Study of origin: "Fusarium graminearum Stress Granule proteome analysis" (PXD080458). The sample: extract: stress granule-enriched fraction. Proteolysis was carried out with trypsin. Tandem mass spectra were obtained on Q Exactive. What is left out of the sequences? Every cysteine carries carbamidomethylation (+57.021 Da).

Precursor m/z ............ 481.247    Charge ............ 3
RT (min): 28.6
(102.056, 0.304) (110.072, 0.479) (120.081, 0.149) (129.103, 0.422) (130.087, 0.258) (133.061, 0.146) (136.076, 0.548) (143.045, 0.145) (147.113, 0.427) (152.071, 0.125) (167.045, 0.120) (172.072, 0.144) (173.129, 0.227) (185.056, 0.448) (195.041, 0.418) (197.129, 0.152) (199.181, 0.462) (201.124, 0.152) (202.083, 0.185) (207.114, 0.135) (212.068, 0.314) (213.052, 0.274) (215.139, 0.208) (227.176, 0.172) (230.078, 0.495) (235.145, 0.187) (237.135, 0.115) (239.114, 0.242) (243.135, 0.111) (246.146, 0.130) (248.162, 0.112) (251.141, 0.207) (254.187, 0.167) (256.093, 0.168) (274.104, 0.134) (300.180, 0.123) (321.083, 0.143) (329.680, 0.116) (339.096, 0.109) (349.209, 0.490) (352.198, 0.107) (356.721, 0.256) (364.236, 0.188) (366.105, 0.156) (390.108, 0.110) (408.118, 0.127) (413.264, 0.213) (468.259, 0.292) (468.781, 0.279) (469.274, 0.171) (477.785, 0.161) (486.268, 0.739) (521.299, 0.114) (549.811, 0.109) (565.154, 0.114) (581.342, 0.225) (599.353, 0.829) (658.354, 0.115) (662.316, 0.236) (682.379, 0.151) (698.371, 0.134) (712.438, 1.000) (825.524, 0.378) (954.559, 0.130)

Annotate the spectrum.
imm. E: 102.06
imm. H: 110.07
y1-H2O: 129.10
y1-NH3: 130.09
y1: 147.11
internal NG: 172.07
internal II-CO: 199.18
a2: 202.08
b2-H2O: 212.07
b2-NH3: 213.05
internal EI-CO: 215.14
internal II: 227.18
b2: 230.08
internal HT: 239.11
internal EI: 243.14
y2: 248.16
internal GSE-H2O: 256.09
internal GSE: 274.10
y5++: 300.18
y3: 349.21
internal LHT: 352.20
y6++: 356.72
internal ILH: 364.24
y7++: 413.26
y4-H2O: 468.26
y8-H2O++: 468.78
y8-NH3++: 469.27
y8++: 477.79
y4: 486.27
y9++: 521.30
y10++: 549.81
y5-H2O: 581.34
y5: 599.35
y6: 712.44
y7: 825.52
y8: 954.56

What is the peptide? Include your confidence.
  DNNGSEIILHTTK - 0.99

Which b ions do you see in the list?
b2.

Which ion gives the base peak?
m/z 712.438, ion y6, the last 6 residues (ILHTTK), charge 1+.